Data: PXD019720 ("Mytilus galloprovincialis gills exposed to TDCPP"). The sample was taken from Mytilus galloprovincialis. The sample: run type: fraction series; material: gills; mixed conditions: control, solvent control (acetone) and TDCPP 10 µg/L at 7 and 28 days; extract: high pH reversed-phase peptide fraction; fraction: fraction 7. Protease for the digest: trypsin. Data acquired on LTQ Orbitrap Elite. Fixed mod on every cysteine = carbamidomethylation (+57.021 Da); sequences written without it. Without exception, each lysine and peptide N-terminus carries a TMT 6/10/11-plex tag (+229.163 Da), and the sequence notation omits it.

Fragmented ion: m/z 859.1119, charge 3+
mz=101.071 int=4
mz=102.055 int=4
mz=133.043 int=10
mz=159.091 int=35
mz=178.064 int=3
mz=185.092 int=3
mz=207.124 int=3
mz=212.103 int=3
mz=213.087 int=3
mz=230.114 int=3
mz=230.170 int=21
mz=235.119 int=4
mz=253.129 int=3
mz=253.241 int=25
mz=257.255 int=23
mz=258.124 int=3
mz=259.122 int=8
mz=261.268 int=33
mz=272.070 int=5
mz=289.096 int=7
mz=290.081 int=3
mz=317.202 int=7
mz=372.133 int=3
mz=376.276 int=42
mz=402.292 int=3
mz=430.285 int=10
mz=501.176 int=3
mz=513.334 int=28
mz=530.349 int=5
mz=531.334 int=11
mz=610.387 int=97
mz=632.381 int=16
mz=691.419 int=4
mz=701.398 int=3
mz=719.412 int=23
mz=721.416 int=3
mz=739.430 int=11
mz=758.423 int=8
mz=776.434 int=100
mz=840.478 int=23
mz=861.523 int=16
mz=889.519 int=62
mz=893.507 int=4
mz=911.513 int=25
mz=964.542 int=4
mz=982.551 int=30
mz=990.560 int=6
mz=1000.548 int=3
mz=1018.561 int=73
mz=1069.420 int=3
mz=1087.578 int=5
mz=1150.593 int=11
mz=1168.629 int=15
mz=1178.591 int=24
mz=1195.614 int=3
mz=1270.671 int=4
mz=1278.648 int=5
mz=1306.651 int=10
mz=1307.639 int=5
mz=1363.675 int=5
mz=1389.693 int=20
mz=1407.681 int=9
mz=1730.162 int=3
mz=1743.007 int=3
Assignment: SITTSGIECQTWAATEPHK 99%
Modifications: only the fixed ones; Precursor error: -0.6 ppm; Backbone bonds with an ion: 18 of 18; Measured neutral mass: 2574.314 Da; Order not fixed by the main ion series: none
Labelled peaks:
imm(Q)	101.07
imm(E)	102.06
imm(C(cam))	133.04
imm(W)	159.09
int. PH-CO	207.12
int. QT-H2O	212.10
int. QT	230.11
tag ion	230.17
int. PH	235.12
int. WA	258.12
int. EC-H2O	272.07
int. CQ	289.10
int. EC	290.08
b1+	317.20
y1+	376.28
a2+	402.29
b2+	430.29
y2+	513.33
b3+	531.33
y3+	610.39
b4+	632.38
a5+	691.42
b5-H2O+	701.40
b5+	719.41
y4-H2O+	721.42
y4+	739.43
b6-H2O+	758.42
b6+	776.43
y5+	840.48
a7+	861.52
b7+	889.52
y6-H2O+	893.51
y6+	911.51
y7-H2O+	964.54
y7+	982.55
a8+	990.56
b8-H2O+	1000.55
b8+	1018.56
a9+	1150.59
y8+	1168.63
b9+	1178.59
a10+	1278.65
b10+	1306.65
b11-H2O+	1389.69